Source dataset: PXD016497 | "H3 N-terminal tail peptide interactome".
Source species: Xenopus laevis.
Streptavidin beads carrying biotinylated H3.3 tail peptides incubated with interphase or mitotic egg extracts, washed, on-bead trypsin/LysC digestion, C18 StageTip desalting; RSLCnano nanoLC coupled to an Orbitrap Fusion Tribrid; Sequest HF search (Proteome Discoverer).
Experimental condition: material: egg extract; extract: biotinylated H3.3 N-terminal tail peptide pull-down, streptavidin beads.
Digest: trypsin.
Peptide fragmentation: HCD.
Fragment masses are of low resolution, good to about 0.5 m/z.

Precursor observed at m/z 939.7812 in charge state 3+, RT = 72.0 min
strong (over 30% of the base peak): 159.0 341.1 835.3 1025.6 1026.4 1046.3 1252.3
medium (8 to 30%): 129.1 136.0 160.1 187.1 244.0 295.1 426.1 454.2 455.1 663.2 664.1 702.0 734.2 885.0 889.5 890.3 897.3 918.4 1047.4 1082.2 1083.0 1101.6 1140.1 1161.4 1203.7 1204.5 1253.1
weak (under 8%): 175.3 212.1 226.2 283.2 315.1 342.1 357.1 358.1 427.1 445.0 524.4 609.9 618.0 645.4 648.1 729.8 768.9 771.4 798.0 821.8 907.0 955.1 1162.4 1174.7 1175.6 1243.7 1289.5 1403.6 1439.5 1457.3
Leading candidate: AGWPGADIPNASYDLKDPSQAPNYNR - confident
Monoisotopic mass: 2816.3154 Da
Explained intensity: 49%
Precursor neutral mass: 2816.322 Da
Residues whose order the peaks leave open: A1-G2, G5-D7, P9-D14, P18-Q20, P22-R26
Marked peaks:
Y immonium: 136.0
W immonium: 159.0
b3: 315.1
y5: 663.2
y12++: 702.0
y6: 734.2
y23+++: 835.3
y24+++: 897.3
y18++: 1025.6
y9: 1046.3
y9 13C: 1047.4
y19++: 1082.2
y10: 1161.4
y10 13C: 1162.4
y22++: 1203.7
y23++: 1252.3
y11: 1289.5